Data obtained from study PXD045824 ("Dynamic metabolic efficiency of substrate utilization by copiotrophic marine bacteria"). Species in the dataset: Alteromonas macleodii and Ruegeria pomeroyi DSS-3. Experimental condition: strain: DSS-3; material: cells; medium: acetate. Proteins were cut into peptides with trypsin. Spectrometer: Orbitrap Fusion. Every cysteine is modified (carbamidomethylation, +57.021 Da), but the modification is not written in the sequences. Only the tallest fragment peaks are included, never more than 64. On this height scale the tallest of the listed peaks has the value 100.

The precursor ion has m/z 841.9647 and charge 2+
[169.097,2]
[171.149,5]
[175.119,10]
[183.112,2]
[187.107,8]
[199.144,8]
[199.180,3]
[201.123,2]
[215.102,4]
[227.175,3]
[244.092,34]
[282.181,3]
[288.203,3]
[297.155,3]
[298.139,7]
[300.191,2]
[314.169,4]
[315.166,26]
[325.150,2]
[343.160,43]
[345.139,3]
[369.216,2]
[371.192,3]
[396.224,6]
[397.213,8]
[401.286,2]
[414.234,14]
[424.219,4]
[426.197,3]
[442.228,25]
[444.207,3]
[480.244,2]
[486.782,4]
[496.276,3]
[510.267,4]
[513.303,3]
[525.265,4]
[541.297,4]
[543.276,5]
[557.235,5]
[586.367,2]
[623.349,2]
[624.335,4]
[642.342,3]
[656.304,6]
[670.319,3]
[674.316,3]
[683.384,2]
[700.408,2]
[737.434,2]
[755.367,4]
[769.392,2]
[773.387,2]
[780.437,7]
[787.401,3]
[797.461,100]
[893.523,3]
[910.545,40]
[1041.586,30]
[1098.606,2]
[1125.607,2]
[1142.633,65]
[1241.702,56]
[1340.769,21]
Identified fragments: 175.119 y1 | 288.203 y2 | 401.286 y3 | 586.367 y5 | 700.408 y6 | 797.461 y7 | 910.545 y8 | 1041.586 y9 | 1142.633 y10 | 1241.702 y11 | 1340.769 y12 | 244.092 b3 | 343.160 b4 | 442.228 b5 | 541.297 b6 | 642.342 b7 | 773.387 b8 | 683.384 y6-NH3 | 780.437 y7-NH3 | 893.523 y8-NH3 | 1125.607 y10-NH3 | 325.150 b4-H2O | 424.219 b5-H2O | 624.335 b7-H2O | 315.166 a4 | 414.234 a5 | 513.303 a6 | 171.149 internal VV-CO | 183.112 internal VT-H2O | 187.107 internal DV-CO | 199.144 internal VV | 199.180 internal IL-CO | 201.123 internal VT | 215.102 internal DV | 227.175 internal IL | 282.181 internal VVT-H2O | 300.191 internal VVT | 314.169 internal DVV | 510.267 internal PNGQI | 623.349 internal PNGQIL
Assignment: GADVVVTMLPNGQILR - 0.99
Matched intensity: 87%
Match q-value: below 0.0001
From protein: 3-hydroxyisobutyrate dehydrogenase (mmsB-1, Q5LRB6)
Location: 51-66
Order taken from the database: G1-D3, G12-Q13